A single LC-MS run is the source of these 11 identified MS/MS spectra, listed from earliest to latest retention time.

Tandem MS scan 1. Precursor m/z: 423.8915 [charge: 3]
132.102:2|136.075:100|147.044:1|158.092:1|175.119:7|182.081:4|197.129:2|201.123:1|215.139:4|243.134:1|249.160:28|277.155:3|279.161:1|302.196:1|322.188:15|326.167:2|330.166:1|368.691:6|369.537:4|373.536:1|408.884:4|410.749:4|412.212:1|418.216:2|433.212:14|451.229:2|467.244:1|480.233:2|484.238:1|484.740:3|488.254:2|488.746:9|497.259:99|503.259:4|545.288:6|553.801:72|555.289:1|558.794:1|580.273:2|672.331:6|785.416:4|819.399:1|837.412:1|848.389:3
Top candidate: YLKEREEFR (prob. 99%)
Elemental formula: C57H88N16O17; Species: Homo sapiens; Measured neutral mass: 1268.653 Da; Order not shown by the fragments: none
Identified fragments: y1 = 175.119, y2 = 322.188, y3 = 451.229, y4 = 580.273, y5++ = 368.691, y6++ = 433.212, y7++ = 497.259, y8++ = 553.801, y8+++ = 369.537, b2 = 277.155, y1-NH3 = 158.092, y6-NH3 = 848.389, y7-H2O++ = 488.254, y7-NH3++ = 488.746, y8-NH3++ = 545.288, a2 = 249.160, precursor-NH3+++ = 418.216, imm(Y) = 136.075

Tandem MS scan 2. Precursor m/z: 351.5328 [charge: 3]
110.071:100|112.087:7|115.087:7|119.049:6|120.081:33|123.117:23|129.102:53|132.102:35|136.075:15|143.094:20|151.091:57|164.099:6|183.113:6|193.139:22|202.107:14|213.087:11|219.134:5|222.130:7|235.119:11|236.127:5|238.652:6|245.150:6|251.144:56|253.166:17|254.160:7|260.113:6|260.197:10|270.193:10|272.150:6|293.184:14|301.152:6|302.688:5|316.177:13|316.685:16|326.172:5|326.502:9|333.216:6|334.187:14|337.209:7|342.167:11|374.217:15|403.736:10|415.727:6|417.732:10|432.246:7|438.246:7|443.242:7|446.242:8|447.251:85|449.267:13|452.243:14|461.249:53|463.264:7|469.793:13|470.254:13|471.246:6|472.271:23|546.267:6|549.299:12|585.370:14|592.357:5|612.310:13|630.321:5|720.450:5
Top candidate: LRFSSRSSL (prob. 99%)
Elemental formula: C45H77N15O14; Species: Homo sapiens; Measured neutral mass: 1051.577 Da; Order not shown by the fragments: F3-S4, S5-R6
Identified fragments: y1 = 132.102, y2 = 219.134, y5 = 549.299, y8++ = 470.254, b2 = 270.193, b6++ = 374.217, b7++ = 417.732, b8++ = 461.249, b2-NH3 = 253.166, b8-H2O++ = 452.243, imm(R-NH3) = 112.087, imm(F) = 120.081

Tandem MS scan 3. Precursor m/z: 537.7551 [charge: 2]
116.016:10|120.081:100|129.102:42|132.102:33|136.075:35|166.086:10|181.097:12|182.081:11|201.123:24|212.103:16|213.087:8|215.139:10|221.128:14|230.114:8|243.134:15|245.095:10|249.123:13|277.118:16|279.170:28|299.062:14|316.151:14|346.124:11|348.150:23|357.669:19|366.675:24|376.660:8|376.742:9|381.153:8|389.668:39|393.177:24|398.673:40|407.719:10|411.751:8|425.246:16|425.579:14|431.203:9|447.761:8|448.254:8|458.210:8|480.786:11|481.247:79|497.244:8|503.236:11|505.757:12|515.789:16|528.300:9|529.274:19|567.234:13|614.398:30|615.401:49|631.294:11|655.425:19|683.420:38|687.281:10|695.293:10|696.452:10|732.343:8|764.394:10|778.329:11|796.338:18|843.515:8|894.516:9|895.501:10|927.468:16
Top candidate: M(ox)PANHQTFL (prob. 99%)
Elemental formula: C47H71N13O14S; Species: Homo sapiens; Measured neutral mass: 1073.496 Da; Order not shown by the fragments: A3-H5
Identified fragments: y1 = 132.102, y2 = 279.170, y8 = 927.468, b2 = 245.095, b5 = 567.234, b6 = 695.293, b6++ = 348.150, b7 = 796.338, b7++ = 398.673, b2-CH4SO = 181.097, b5-CH4SO = 503.236, b6-CH4SO = 631.294, b7-CH4SO = 732.343, b7-H2O = 778.329, b7-H2O++ = 389.668, precursor-CH4SO++ = 505.757, imm(F) = 120.081

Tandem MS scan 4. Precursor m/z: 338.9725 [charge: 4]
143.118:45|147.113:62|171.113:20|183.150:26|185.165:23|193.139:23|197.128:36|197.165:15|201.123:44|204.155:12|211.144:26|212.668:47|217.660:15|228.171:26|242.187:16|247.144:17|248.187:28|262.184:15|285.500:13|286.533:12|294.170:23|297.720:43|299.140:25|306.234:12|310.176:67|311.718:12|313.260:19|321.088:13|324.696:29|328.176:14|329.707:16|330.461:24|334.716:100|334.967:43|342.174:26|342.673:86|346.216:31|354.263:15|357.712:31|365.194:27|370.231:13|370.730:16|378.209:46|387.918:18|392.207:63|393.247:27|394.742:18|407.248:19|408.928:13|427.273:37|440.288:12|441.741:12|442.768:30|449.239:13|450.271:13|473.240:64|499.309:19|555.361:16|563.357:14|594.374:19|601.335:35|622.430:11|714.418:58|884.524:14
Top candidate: KVKLAVLKYYK (prob. 99%)
Elemental formula: C67H113N15O14; Species: Homo sapiens; Measured neutral mass: 1351.861 Da; Order not shown by the fragments: none
Identified fragments: y1 = 147.113, y2 = 310.176, y3 = 473.240, y4 = 601.335, y5 = 714.418, y5++ = 357.712, y6++ = 407.248, y7 = 884.524, y7++ = 442.768, y8++ = 499.309, y9++ = 563.357, y10+++ = 408.928, b2 = 228.171, b2-NH3 = 211.144, b5-NH3++ = 262.184, b6-NH3 = 622.430, b6-NH3++ = 311.718, precursor-NH3++++ = 334.716, precursor-NH3++++ 13C = 334.967

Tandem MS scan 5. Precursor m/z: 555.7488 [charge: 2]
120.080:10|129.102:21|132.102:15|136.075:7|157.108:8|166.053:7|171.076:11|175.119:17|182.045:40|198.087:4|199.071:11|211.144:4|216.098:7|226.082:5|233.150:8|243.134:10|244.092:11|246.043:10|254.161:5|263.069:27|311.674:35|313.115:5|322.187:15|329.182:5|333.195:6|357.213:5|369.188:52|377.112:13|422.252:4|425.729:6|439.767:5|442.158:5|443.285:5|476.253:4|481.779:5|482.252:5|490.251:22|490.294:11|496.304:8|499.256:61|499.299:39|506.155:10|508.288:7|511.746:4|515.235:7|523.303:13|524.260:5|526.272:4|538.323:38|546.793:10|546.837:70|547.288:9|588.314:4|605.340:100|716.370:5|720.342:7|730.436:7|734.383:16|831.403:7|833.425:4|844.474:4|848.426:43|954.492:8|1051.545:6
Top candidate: DM(ox)NEPSVFR (prob. 99%)
Elemental formula: C46H71N13O17S; Species: Homo sapiens; Measured neutral mass: 1109.483 Da; Order not shown by the fragments: D1-M2, S6-V7
Identified fragments: y1 = 175.119, y2 = 322.187, y4 = 508.288, y5 = 605.340, y6 = 734.383, y7 = 848.426, b2 = 263.069, b3 = 377.112, b4 = 506.155, y1-H2O = 157.108, y5-NH3 = 588.314, y6-H2O = 716.370, y7-NH3 = 831.403, b2-CH4SO = 199.071, b3-CH4SO = 313.115, b4-CH4SO = 442.158, imm(F) = 120.080

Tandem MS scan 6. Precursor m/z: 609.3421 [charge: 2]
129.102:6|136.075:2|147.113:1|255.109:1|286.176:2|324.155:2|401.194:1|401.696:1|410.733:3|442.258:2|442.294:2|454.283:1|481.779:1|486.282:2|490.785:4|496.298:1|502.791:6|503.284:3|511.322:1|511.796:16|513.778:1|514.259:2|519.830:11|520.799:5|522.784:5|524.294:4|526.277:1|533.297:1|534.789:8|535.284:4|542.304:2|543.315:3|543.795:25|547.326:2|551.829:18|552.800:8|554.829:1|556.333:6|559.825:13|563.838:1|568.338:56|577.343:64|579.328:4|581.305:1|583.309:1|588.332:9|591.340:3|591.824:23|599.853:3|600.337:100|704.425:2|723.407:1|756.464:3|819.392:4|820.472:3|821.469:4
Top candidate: DRIERM(ox)LRL (prob. 90%)
Elemental formula: C50H92N18O15S; Species: Homo sapiens; Measured neutral mass: 1216.670 Da; Order not shown by the fragments: R2-E4, R5-R8
Identified fragments: y5 = 704.425, y8++ = 551.829, b4 = 514.259, b8++ = 543.795, y8-CH4SO++ = 519.830, y8-NH3++ = 543.315, b2-NH3 = 255.109, b8-H2O++ = 534.789, b8-NH3++ = 535.284, precursor-CH4SO++ = 577.343, precursor-H2O++ = 600.337

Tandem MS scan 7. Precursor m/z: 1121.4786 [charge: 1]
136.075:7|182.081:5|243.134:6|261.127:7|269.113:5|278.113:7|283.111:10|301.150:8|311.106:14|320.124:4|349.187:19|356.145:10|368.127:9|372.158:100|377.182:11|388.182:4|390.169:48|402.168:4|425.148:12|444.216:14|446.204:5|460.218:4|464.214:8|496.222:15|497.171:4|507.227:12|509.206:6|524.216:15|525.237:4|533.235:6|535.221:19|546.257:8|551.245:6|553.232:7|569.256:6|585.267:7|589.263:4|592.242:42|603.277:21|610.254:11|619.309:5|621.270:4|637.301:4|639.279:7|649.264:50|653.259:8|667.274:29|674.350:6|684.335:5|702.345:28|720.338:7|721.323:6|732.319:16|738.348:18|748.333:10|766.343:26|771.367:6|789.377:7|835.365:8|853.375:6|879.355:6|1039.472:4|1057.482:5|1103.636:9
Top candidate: ELM(ox)YGGVSSY (prob. 99%)
Elemental formula: C49H72N10O18S; Species: Homo sapiens; Measured neutral mass: 1120.471 Da; Order not shown by the fragments: E1-L2
Identified fragments: y1 = 182.081, y2 = 269.113, y3 = 356.145, y6 = 569.256, y7 = 732.319, y8 = 879.355, b2 = 243.134, b3 = 390.169, b4 = 553.232, b5 = 610.254, b6 = 667.274, b7 = 766.343, b8 = 853.375, y6-H2O = 551.245, b5-CH4SO = 546.257, b5-H2O = 592.242, b6-CH4SO = 603.277, b6-H2O = 649.264, b7-CH4SO = 702.345, b7-H2O = 748.333, b8-CH4SO = 789.377, b8-H2O = 835.365, a4 = 525.237, a6 = 639.279, a7 = 738.348, precursor-CH4SO = 1057.482, int(YGG) = 278.113, int(GGVS) = 301.150, int(M(ox)YG) = 368.127, int(YGGV) = 377.182, int(M(ox)YGG) = 425.148, imm(Y) = 136.075

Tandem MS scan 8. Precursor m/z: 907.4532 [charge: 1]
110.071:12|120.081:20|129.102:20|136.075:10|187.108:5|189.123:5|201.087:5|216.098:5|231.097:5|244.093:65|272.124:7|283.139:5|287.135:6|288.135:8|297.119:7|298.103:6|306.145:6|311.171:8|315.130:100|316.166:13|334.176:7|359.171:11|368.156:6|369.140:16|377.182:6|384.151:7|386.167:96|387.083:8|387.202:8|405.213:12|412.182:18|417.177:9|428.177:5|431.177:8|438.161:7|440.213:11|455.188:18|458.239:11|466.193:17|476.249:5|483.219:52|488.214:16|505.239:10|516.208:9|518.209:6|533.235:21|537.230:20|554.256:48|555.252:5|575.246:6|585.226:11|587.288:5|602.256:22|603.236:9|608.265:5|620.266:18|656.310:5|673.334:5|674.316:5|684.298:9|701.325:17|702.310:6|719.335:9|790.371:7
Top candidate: NEAAFSVAV (prob. 99%)
Elemental formula: C40H62N10O14; Species: Homo sapiens; Measured neutral mass: 906.446 Da; Order not shown by the fragments: N1-E2
Identified fragments: y2 = 189.123, b2 = 244.093, b3 = 315.130, b4 = 386.167, b5 = 533.235, b6 = 620.266, b7 = 719.335, b8 = 790.371, b4-H2O = 368.156, b4-NH3 = 369.140, b5-NH3 = 516.208, b6-H2O = 602.256, b6-NH3 = 603.236, b7-H2O = 701.325, b7-NH3 = 702.310, a2 = 216.098, a3 = 287.135, a5 = 505.239, int(SV) = 187.108, int(EA) = 201.087, int(EAA) = 272.124, int(AFS-H2O) = 288.135, int(AFS) = 306.145, int(FSV-H2O) = 316.166, int(FSV) = 334.176, int(AAFS) = 377.182, int(AFSV) = 405.213, imm(F) = 120.081

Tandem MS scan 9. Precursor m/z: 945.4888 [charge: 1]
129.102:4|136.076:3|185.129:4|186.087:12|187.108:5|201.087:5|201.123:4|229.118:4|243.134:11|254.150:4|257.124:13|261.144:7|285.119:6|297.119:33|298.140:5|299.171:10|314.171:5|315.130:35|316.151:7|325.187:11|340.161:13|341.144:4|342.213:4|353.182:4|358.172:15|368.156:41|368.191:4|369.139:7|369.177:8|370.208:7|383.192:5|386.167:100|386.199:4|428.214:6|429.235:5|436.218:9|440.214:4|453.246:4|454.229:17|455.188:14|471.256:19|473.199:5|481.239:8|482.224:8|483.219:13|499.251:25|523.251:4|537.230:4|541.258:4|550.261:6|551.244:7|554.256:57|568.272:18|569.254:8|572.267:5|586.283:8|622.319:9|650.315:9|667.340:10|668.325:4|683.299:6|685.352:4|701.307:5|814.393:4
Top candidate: EANAISVEL (prob. 99%)
Elemental formula: C40H68N10O16; Measured neutral mass: 944.482 Da; Order not shown by the fragments: E1-A2
Identified fragments: y2 = 261.144, b2 = 201.087, b3 = 315.130, b4 = 386.167, b5 = 499.251, b6 = 586.283, b7 = 685.352, b8 = 814.393, y2-H2O = 243.134, y4-H2O = 429.235, b4-H2O = 368.156, b4-NH3 = 369.139, b5-H2O = 481.239, b5-NH3 = 482.224, b6-H2O = 568.272, b6-NH3 = 569.254, b7-H2O = 667.340, b7-NH3 = 668.325, a4 = 358.172, a5 = 471.256, int(AI) = 185.129, int(AN) = 186.087, int(SV) = 187.108, int(IS) = 201.123, int(VE) = 229.118, int(ANA) = 257.124, int(SVE-H2O) = 298.140, int(NAI) = 299.171, int(SVE) = 316.151, int(ANAI) = 370.208

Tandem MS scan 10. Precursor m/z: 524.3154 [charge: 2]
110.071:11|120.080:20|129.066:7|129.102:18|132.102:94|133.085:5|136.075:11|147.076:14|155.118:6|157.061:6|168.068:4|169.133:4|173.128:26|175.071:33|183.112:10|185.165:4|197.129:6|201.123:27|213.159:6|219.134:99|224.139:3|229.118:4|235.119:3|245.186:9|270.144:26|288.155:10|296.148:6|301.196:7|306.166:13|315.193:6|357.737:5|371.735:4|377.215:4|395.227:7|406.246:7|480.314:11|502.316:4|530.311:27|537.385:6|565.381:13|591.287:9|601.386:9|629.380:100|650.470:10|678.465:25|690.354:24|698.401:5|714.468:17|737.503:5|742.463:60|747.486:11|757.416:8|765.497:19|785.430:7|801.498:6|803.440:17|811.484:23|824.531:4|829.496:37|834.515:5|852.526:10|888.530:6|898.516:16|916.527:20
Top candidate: M(ox)RLLVLSSL (prob. 99%)
Elemental formula: C46H86N12O13S; Species: Homo sapiens; Measured neutral mass: 1046.616 Da; Order not shown by the fragments: M1-L4
Identified fragments: y1 = 132.102, y2 = 219.134, y3 = 306.166, b4 = 530.311, b5 = 629.380, b5++ = 315.193, b6 = 742.463, b6++ = 371.735, b7 = 829.496, b8 = 916.527, y2-H2O = 201.123, y3-H2O = 288.155, b5-CH4SO = 565.381, b6-CH4SO = 678.465, b7-CH4SO = 765.497, b7-H2O = 811.484, b7-H2O++ = 406.246, b8-CH4SO = 852.526, b8-H2O = 898.516, a4 = 502.316, a5 = 601.386, a6 = 714.468, a7 = 801.498, a8 = 888.530, int(SS-CO) = 147.076, int(SS-H2O) = 157.061, int(SS) = 175.071, int(LV-CO) = 185.165, int(LV) = 213.159

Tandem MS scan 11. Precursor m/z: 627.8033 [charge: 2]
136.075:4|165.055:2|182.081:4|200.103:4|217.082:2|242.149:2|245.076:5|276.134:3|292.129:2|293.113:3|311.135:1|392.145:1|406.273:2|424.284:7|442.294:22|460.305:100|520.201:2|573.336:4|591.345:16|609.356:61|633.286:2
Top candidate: DEFQLLQAQY (prob. 90%)
Elemental formula: C57H83N13O19; Species: Homo sapiens; Measured neutral mass: 1253.592 Da; Order not shown by the fragments: D1-E2, L6-Q9
Identified fragments: y1 = 182.081, b2 = 245.076, b3 = 392.145, b4 = 520.201, b5 = 633.286, y2-H2O = 292.129, y2-NH3 = 293.113, a2 = 217.082, imm(Y) = 136.075

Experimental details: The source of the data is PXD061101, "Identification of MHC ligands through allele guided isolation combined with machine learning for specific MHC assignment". The biological material was derived from Homo sapiens. Conditions of this sample: strain: LP-1; material: cell line MHC class I immunopeptides; extract: 35% acetonitrile C18 elution. Enzyme field: none; sample not digested. The fragmentation method was HCD, and the measurements were made on Q Exactive.